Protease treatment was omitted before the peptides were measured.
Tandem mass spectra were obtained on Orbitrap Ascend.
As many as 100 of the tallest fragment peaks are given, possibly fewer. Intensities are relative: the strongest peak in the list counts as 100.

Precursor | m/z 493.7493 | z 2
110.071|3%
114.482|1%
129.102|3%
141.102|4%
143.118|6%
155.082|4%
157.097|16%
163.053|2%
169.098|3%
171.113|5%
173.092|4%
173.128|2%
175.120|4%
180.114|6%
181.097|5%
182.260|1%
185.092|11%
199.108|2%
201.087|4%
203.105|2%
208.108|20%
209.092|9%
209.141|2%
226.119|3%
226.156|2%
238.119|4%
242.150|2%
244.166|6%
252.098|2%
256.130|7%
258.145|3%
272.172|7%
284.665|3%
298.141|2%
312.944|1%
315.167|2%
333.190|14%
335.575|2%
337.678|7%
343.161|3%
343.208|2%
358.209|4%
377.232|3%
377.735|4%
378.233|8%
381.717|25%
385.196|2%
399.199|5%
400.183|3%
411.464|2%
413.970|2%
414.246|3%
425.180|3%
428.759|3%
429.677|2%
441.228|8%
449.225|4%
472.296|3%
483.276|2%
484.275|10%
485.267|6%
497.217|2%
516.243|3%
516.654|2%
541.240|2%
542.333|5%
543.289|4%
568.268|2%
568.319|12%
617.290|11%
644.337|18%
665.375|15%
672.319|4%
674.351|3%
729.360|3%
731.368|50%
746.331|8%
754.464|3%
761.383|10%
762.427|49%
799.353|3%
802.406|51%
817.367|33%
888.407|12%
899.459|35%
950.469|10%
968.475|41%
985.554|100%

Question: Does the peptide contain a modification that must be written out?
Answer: No, there is none to report.

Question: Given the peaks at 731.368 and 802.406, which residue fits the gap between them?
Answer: A difference of 71.038 is observed; it matches alanine (A), residue mass 71.037.

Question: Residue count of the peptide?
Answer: It has 10 residues.

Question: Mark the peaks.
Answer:
157.097	a2
185.092	b2
238.119	b3-H2O
256.130	b3
258.145	y3
315.167	a4
343.161	b4
414.246	y4
441.228	y9-H2O^2+
449.225	b9^2+
543.289	y5
644.337	y6
729.360	b7
731.368	y7
802.406	y8
899.459	y9

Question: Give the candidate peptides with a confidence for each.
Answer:
#1 SPASTERPAA [confident, 99%]

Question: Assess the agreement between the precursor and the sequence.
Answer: The error is +1.2 ppm relative to the theoretical m/z of 493.7487.